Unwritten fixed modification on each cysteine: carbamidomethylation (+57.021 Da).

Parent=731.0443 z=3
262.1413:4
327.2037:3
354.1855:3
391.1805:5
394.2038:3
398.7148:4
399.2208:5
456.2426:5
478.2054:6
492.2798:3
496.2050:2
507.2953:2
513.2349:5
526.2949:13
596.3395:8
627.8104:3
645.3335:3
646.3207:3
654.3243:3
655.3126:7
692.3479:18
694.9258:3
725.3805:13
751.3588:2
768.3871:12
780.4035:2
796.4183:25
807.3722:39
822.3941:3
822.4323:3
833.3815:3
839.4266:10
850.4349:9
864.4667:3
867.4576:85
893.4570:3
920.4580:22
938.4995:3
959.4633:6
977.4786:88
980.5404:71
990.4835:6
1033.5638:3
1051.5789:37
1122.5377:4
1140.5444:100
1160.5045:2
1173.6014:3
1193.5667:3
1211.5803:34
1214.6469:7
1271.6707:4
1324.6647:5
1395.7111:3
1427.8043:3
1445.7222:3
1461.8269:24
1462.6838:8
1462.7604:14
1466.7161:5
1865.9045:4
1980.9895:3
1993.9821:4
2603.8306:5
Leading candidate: VINEPTAAALAYGLDK(hib)SEDK
Match confidence: fairly confident
Elemental formula: C96H155N23O35
Calculated mass: 2190.1056 Da
Precursor mass error: +2.5 ppm
Intensity explained: 75%
Bond coverage: 13 of 19
Protein match: Stress-70 protein, mitochondrial (Hspa9, P38647)
Residues: 219-238
Organism: Mus musculus
Measured neutral mass: 2190.111 Da
Identified fragments:
  262.1413 y(2)
  391.1805 y(3)
  692.3479 y(5)
  807.3722 y(6)
  920.4580 y(7)
  977.4786 y(8)
  1140.5444 y(9)
  1211.5803 y(10)
  1324.6647 y(11)
  1395.7111 y(12)
  1466.7161 y(13)
  327.2037 b(3)
  456.2426 b(4)
  725.3805 b(7)
  796.4183 b(8)
  867.4576 b(9)
  980.5404 b(10)
  1051.5789 b(11)
  1214.6469 b(12)
  1271.6707 b(13)
  959.4633 y(8)-H2O
  1122.5377 y(9)-H2O
  1193.5667 y(10)-H2O
  654.3243 y(11)-NH3++
  850.4349 b(9)-NH3
  1033.5638 b(11)-H2O

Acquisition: The sample was obtained from Mus musculus. Recorded for this sample: material: kidney. Peptides were produced with trypsin as the protease. The mass spectrometer used for acquisition was timsTOF Pro. Peaks come from MaxQuant's processed lists, in which most multiply charged fragments are given as 1+.